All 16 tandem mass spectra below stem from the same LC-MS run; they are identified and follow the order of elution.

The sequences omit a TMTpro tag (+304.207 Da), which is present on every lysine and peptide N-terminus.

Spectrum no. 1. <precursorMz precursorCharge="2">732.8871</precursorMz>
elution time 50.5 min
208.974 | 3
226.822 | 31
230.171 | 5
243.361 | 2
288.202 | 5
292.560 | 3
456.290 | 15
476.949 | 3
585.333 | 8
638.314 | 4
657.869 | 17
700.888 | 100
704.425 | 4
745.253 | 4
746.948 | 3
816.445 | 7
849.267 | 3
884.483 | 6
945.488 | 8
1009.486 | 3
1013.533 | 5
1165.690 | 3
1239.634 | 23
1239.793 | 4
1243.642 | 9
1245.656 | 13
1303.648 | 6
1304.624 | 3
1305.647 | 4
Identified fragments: 456.29 = y4+, 585.33 = y5+, 638.31 = b3+, 700.89 = precursor-CH4SO++, 816.45 = b5-CH4SO+, 884.48 = y8+, 945.49 = b6-CH4SO+, 1009.49 = b6+, 1013.53 = y9+
Assignment: M[Oxidation]EGIEEPLAR, probability 0.90
Calculated monoisotopic mass: 1463.7615 Da
Cleavages seen: 5 of 9
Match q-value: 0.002

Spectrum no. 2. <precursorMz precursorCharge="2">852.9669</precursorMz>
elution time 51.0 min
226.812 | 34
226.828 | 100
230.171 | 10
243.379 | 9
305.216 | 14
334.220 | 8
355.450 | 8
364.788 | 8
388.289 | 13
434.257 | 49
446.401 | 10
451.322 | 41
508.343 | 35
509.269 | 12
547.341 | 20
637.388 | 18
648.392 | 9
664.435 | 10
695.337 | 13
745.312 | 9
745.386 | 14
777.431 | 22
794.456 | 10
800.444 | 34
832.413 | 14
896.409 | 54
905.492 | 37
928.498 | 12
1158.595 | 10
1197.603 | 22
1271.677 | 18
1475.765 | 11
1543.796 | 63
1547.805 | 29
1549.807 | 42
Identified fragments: 305.22 = cleaved tag, 434.26 = b1+, 451.32 = y1+, 508.34 = y2+, 547.34 = b2+, 637.39 = y3+, 648.39 = b3+, 777.43 = b4+, 800.44 = y4+, 905.49 = b5+, 928.50 = y5+, 1158.60 = y7+, 1197.60 = b7+, 1271.68 = y8+
Assignment: EITEQYEGK, probability 0.99
Calculated monoisotopic mass: 1703.9227 Da
Cleavages seen: 8 of 8
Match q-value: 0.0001

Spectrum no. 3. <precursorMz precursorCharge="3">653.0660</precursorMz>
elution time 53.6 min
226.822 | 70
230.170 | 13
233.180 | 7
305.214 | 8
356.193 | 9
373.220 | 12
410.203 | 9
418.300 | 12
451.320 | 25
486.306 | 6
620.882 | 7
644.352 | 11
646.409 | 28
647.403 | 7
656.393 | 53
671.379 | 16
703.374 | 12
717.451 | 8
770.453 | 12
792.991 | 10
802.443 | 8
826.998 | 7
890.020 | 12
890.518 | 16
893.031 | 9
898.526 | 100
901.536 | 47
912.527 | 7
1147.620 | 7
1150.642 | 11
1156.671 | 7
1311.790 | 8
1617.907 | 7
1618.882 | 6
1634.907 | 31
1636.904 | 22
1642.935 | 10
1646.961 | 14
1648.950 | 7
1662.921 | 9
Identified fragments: 305.21 = cleaved tag, 356.19 = y3-NH3+, 373.22 = y3+, 418.30 = b1+, 486.31 = y4+, 620.88 = y8++, 646.41 = b3+, 647.40 = precursor-NH3+++, 656.39 = y9++, 671.38 = y6+, 717.45 = b4+, 770.45 = y11++, 792.99 = b9++, 1311.79 = y9+
Assignment: LLDAHKGQLPTR, probability 0.99
Calculated monoisotopic mass: 1956.1766 Da
Cleavages seen: 6 of 11
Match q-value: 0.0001

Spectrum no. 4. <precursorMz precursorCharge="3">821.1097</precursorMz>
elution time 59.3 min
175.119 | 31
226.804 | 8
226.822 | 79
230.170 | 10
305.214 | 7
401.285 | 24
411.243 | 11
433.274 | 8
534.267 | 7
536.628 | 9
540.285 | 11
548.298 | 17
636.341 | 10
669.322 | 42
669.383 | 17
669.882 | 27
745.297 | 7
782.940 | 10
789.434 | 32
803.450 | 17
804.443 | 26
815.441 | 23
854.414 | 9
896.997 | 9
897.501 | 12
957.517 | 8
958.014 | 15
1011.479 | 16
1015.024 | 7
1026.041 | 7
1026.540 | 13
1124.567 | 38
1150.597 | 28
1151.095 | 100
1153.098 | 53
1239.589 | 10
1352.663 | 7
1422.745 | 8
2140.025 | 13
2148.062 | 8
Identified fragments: 175.12 = y1+, 305.21 = cleaved tag, 411.24 = y3+, 433.27 = b1+, 540.29 = y4+, 548.30 = b2+, 669.32 = y5+, 669.38 = b6++, 669.88 = b6++ isotope, 782.94 = b8++, 815.44 = precursor-NH3+++, 897.00 = b10++, 897.50 = b10++ isotope, 957.52 = y13++, 958.01 = y13++ isotope, 1011.48 = y8+, 1015.02 = y14++, 1026.04 = b12++, 1026.54 = b12++ isotope, 1124.57 = y9+, 1239.59 = y10+, 1352.66 = y11+
Assignment: QDEKLDINIDEEVHR, probability 0.99
Calculated monoisotopic mass: 2460.3106 Da
Cleavages seen: 11 of 14
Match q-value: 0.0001

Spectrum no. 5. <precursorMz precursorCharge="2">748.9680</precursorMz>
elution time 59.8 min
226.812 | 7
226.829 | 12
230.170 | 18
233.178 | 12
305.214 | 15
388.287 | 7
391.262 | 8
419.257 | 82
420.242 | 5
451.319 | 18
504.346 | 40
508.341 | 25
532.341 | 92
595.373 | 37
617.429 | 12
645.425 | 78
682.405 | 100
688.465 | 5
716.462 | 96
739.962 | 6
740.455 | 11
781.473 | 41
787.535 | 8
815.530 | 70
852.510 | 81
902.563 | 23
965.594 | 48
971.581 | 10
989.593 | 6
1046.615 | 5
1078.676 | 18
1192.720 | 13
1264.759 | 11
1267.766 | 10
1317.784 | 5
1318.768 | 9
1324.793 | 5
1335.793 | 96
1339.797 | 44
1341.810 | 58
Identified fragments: 305.21 = cleaved tag, 391.26 = a1+, 419.26 = b1+, 451.32 = y1+, 504.35 = a2+, 508.34 = y2+, 532.34 = b2+, 595.37 = y3+, 617.43 = a3+, 645.43 = b3+, 682.41 = y4+, 688.47 = a4+, 716.46 = b4+, 739.96 = precursor-H2O++, 740.46 = precursor-NH3++, 781.47 = y5+, 787.54 = a5+, 815.53 = b5+, 852.51 = y6+, 902.56 = b6+, 965.59 = y7+, 971.58 = b7-H2O+, 989.59 = b7+, 1046.62 = b8+, 1078.68 = y8+
Assignment: NIIAVSSGK, probability 0.99
Calculated monoisotopic mass: 1495.9219 Da
Cleavages seen: 8 of 8
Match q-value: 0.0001

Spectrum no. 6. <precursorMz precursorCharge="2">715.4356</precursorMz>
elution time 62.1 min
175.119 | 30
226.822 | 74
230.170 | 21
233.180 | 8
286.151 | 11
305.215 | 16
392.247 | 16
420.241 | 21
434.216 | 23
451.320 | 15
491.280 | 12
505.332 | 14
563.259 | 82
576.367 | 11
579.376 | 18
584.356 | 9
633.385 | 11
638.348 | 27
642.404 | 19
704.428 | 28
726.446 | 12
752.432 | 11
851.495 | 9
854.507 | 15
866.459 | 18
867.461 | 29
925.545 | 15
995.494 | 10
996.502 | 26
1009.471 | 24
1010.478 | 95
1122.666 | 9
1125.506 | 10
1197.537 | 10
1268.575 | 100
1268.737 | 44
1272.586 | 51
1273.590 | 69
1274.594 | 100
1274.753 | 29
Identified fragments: 305.22 = cleaved tag, 392.25 = b1+, 505.33 = b2+, 576.37 = b3+, 579.38 = y2+, 633.39 = b4+, 642.40 = b7++, 704.43 = b5+, 726.45 = y3+, 851.50 = b6+, 854.51 = y5+, 925.55 = y6+
Assignment: SLAGAFKQ, probability 0.90
Calculated monoisotopic mass: 1428.8586 Da
Cleavages seen: 7 of 7
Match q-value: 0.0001
Probable co-eluting peptide: DAFIDEMQR [z=2] - 175.12 = y1+, 434.22 = y3+, 491.28 = b2+, 563.26 = y4+, 638.35 = b3+, 866.46 = b5+

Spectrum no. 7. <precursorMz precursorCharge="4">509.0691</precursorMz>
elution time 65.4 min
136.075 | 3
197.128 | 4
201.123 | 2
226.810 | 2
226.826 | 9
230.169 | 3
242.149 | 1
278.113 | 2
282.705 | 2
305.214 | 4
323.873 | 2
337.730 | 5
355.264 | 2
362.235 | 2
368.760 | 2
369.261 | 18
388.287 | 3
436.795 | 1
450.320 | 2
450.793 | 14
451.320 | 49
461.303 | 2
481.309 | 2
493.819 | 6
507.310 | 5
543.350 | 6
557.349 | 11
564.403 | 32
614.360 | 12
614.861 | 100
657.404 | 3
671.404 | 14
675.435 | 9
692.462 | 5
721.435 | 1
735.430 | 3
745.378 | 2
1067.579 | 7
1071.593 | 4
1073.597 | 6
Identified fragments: 136.08 = imm. Y, 242.15 = internal IQ, 278.11 = internal YN, 282.71 = y2++, 305.21 = cleaved tag, 369.26 = b1++, 450.79 = b2++, 451.32 = y1+, 557.35 = b4++, 564.40 = y2+, 614.86 = b5++, 671.40 = b6++, 675.44 = y3-NH3+, 692.46 = y3+, 735.43 = b7++
Assignment: KYNVDIQIK, probability 0.99
Calculated monoisotopic mass: 2032.2502 Da
Cleavages seen: 7 of 8
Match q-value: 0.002

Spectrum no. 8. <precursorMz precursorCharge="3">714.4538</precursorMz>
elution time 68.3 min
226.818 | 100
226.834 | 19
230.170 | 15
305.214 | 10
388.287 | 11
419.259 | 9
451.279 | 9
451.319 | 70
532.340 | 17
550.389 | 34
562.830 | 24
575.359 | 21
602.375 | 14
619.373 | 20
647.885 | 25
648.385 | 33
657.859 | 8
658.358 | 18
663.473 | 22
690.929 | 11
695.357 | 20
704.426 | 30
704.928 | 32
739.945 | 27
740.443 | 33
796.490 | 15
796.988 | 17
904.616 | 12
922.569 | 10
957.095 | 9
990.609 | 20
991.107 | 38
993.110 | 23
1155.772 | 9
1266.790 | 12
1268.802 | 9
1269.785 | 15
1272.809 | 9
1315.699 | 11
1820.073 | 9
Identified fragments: 305.21 = cleaved tag, 451.32 = y1+, 550.39 = y2+, 562.83 = b6++, 619.37 = b7++, 647.89 = b8++, 648.39 = b8++ isotope, 663.47 = y3+, 704.43 = b9++, 704.93 = b9++ isotope, 739.95 = b10++, 740.44 = b10++ isotope, 796.49 = b11++, 796.99 = b11++ isotope, 904.62 = y6+
Assignment: KGEGSGIGLAIVK, probability 0.99
Calculated monoisotopic mass: 2140.3401 Da
Cleavages seen: 7 of 12
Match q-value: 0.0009

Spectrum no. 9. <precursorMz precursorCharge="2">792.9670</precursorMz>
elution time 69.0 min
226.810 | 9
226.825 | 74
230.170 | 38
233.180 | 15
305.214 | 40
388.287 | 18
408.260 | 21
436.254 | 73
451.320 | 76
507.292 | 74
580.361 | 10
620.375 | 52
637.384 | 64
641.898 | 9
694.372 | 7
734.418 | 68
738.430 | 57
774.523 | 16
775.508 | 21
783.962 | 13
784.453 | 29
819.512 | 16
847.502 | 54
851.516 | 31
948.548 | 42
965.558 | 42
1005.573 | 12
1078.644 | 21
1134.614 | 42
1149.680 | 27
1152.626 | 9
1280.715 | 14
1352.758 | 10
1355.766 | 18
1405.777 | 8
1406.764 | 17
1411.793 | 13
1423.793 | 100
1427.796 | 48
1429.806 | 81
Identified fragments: 305.21 = cleaved tag, 408.26 = a1+, 436.25 = b1+, 451.32 = y1+, 507.29 = b2+, 580.36 = y2+, 620.38 = b3+, 637.38 = y3+, 734.42 = b4+, 738.43 = y4+, 783.96 = precursor-H2O++, 784.45 = precursor-NH3++, 819.51 = a5+, 847.50 = b5+, 851.52 = y5+, 948.55 = b6+, 965.56 = y6+, 1005.57 = b7+, 1078.64 = y7+, 1134.61 = b8+, 1149.68 = y8+
Assignment: MALNLTGEK, probability 0.99
Calculated monoisotopic mass: 1583.9202 Da
Cleavages seen: 8 of 8
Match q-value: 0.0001

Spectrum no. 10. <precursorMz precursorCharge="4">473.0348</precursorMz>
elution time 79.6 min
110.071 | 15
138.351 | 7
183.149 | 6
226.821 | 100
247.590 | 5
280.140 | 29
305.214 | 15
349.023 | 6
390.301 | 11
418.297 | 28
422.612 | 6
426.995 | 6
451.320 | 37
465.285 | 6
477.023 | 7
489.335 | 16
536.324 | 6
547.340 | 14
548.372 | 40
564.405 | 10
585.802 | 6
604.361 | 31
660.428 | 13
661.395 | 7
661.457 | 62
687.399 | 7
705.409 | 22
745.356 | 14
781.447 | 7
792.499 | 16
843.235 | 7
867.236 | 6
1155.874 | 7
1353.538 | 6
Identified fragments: 110.07 = imm. H, 280.14 = internal AAH, 305.21 = cleaved tag, 390.30 = a1+, 418.30 = b1+, 451.32 = y1+, 465.29 = y5++, 489.34 = b2+, 536.32 = y7++, 564.41 = y2+, 604.36 = b3+, 661.46 = y3+, 687.40 = b4-H2O+, 705.41 = b4+, 792.50 = y4+
Assignment: LADTIAAHMPLK, probability 0.99
Calculated monoisotopic mass: 1888.1101 Da
Cleavages seen: 10 of 11
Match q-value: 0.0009

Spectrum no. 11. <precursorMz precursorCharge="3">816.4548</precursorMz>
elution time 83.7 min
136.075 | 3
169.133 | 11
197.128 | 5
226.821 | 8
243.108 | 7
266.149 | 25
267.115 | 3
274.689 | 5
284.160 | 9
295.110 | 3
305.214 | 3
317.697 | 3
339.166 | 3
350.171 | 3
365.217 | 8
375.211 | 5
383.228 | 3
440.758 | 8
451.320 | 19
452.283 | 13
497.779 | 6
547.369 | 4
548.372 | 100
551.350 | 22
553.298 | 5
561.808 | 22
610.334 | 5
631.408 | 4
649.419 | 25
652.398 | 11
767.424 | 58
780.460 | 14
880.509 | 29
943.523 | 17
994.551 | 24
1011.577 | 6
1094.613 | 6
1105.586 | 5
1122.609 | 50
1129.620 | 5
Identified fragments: 136.08 = imm. Y, 169.13 = internal PV-CO, 197.13 = internal PV, 243.11 = internal NQ, 266.15 = internal PVS-H2O, 267.12 = internal YM-CO, 274.69 = y2++, 284.16 = internal PVS, 295.11 = internal YM, 305.21 = cleaved tag, 350.17 = internal SVY, 383.23 = internal PVSV, 451.32 = y1+, 452.28 = b1+, 548.37 = y2+, 551.35 = b2+, 631.41 = y3-H2O+, 649.42 = y3+, 652.40 = b3+, 767.42 = b4+, 780.46 = y4+, 880.51 = b5+, 943.52 = y5+, 994.55 = b6+, 1094.61 = a7+, 1105.59 = b7-NH3+, 1122.61 = b7+, 1129.62 = y7+
Assignment: FVTDLNQPVSVYMTPK, probability 0.99
Calculated monoisotopic mass: 2446.3427 Da
Cleavages seen: 13 of 15
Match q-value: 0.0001

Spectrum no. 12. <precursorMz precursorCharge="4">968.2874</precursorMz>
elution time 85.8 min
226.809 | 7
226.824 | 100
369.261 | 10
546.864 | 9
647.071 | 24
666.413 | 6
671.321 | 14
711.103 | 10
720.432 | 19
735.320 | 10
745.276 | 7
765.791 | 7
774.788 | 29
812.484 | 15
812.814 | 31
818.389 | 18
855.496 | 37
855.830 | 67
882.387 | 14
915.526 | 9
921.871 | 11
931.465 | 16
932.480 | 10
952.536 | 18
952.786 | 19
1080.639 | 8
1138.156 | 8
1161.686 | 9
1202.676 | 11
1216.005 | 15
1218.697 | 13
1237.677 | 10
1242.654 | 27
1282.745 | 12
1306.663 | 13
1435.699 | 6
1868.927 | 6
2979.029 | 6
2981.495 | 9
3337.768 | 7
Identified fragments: 369.26 = b1++, 546.86 = b4++, 647.07 = b9+++, 671.32 = y6-CH4SO+, 720.43 = b11+++, 735.32 = y6+, 774.79 = b12+++, 812.48 = b13+++, 812.81 = b13+++ isotope, 818.39 = y7-CH4SO+, 855.50 = b14+++, 855.83 = b14+++ isotope, 882.39 = y7+, 1161.69 = b12++, 1242.65 = y11-CH4SO+, 1282.75 = b14++, 1306.66 = y11+, 1435.70 = y12+
Assignment: KLLEGELKDGYYLEPTILFGQNNM[Oxidation]R, probability 0.90
Calculated monoisotopic mass: 3869.1219 Da
Cleavages seen: 9 of 24
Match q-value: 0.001

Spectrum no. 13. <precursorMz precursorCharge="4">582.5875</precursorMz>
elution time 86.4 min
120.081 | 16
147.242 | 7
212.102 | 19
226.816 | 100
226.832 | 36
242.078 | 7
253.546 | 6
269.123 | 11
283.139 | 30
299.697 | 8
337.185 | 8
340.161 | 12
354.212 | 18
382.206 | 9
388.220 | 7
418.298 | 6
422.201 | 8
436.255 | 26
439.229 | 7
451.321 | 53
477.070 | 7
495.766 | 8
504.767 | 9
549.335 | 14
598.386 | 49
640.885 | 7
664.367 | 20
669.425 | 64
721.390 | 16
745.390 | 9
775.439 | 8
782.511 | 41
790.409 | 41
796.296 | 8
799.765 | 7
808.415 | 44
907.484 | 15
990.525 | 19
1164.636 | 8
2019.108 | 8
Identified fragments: 120.08 = imm. F, 212.10 = internal PN, 269.12 = internal GPN, 283.14 = internal PNA, 299.70 = y2++, 340.16 = internal GPNA, 382.21 = internal PNAV, 436.26 = b1+, 451.32 = y1+, 549.34 = b2+, 598.39 = y2+, 664.37 = b3+, 669.43 = y3+, 721.39 = b4+, 782.51 = y4+, 790.41 = b5-H2O+, 808.42 = b5+, 907.48 = b6+, 990.53 = b7-H2O+, 1164.64 = b9+
Assignment: MIDGSVTVGPNAVLAFK, probability 0.99
Calculated monoisotopic mass: 2326.3216 Da
Cleavages seen: 11 of 16
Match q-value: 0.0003

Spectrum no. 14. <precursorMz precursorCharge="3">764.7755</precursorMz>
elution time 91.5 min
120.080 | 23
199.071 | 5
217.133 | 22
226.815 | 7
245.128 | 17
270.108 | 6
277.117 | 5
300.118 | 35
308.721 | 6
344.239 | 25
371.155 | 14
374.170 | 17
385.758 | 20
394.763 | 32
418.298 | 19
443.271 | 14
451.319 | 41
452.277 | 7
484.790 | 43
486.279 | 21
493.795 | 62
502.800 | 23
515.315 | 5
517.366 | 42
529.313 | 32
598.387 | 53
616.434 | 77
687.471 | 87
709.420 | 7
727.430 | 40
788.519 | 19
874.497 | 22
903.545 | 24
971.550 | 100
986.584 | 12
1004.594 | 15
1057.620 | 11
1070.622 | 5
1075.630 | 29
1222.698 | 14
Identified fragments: 120.08 = imm. F, 217.13 = internal PF-CO, 245.13 = internal PF, 277.12 = internal FE, 374.17 = internal PFE, 418.30 = b1+, 451.32 = y1+, 486.28 = y5++, 517.37 = b2+, 598.39 = y2+, 616.43 = b3+, 687.47 = b4+, 709.42 = y3-H2O+, 727.43 = y3+, 788.52 = b5+, 874.50 = y4+, 903.55 = b6+, 971.55 = y5+, 986.58 = b7-H2O+, 1004.59 = b7+, 1057.62 = b8-H2O+, 1070.62 = y6+, 1075.63 = b8+, 1222.70 = b9+
Assignment: LVVATDTAFVPFEFK, probability 0.99
Calculated monoisotopic mass: 2291.3063 Da
Cleavages seen: 14 of 14
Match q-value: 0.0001

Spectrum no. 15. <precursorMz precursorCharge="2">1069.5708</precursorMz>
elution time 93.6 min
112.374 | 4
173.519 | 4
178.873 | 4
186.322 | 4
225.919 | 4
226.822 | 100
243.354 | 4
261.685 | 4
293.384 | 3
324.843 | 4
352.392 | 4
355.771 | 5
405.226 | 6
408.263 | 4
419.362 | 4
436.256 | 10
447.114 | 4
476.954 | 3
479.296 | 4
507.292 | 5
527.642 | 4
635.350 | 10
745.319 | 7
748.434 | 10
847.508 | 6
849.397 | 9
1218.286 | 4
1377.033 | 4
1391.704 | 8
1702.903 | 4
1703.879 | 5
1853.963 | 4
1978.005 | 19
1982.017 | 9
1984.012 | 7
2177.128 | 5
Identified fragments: 405.23 = y3+, 408.26 = a1+, 436.26 = b1+, 479.30 = a2+, 507.29 = b2+, 635.35 = b3+, 748.43 = b4+, 847.51 = b5+, 849.40 = y7+, 1702.90 = y15+
Assignment: MAQLVTELVPTMDMVR, probability 0.90
Calculated monoisotopic mass: 2137.1270 Da
Cleavages seen: 7 of 15
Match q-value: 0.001

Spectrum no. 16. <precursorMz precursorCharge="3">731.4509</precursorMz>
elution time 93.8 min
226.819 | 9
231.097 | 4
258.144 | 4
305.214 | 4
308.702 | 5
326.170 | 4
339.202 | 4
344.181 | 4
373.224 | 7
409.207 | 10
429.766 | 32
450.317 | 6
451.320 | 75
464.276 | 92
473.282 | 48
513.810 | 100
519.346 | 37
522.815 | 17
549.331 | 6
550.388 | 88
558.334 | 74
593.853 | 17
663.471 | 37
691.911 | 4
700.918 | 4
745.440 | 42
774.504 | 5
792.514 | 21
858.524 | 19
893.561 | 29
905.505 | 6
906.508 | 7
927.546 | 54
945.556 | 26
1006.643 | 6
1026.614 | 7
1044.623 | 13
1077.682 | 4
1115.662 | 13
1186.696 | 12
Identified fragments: 231.10 = internal TE, 258.14 = internal SVA, 305.21 = cleaved tag, 326.17 = internal LTE-H2O, 344.18 = internal LTE, 451.32 = y1+, 519.35 = b2+, 550.39 = y2+, 663.47 = y3+, 745.44 = b4+, 774.50 = y4-H2O+, 792.51 = y4+, 858.52 = b5+, 893.56 = y5+, 927.55 = b6-H2O+, 945.56 = b6+, 1006.64 = y6+, 1026.61 = b7-H2O+, 1044.62 = b7+, 1077.68 = y7+, 1115.66 = b8+, 1186.70 = b9+
Assignment: TLPELSVAALTEIVK, probability 0.99
Calculated monoisotopic mass: 2191.3325 Da
Cleavages seen: 12 of 14
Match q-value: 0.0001

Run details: enzyme=trypsin. Measured on Orbitrap Fusion Lumos.